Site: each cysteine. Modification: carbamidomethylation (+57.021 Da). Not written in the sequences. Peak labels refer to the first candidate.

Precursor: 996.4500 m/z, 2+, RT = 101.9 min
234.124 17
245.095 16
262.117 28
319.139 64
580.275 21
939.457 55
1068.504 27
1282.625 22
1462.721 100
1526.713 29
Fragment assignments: 1462.72 -> y12-CH4SO, 319.14 -> b3, 939.46 -> y7, 1526.71 -> y12, 262.12 -> b2, 1068.50 -> y8, 1282.63 -> y10, 580.28 -> y4, 234.12 -> a2, 245.10 -> int(M[Oxidation]P)
Best match: NFGM[Oxidation]PM[Oxidation]TIEPVYFEER - 90%
PTMs: oxidation on M4 and oxidation on M6
Precursor error: +2.5 ppm
Matched intensity: 100%
Bond coverage: 7 of 15
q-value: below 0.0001
Protein match: Uncharacterized protein (CHLRE_01g054850v5, A0A2K3E8A6)
Position in protein: 114-129
Organism: Chlamydomonas reinhardtii
Measured neutral mass: 1990.885 Da
Residues whose order the peaks leave open: N1-F2, P5-M6, T7-I8, P10-Y12, F13-R16

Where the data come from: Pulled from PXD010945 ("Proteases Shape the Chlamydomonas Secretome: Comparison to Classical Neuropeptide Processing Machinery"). Species sampled: Chlamydomonas reinhardtii. Recorded for this sample: material: soluble secretome of mating gametes; extract: SDS-PAGE gel slice, tryptic digest. Peptides were generated by digestion with trypsin. The spectra were recorded on Orbitrap Fusion.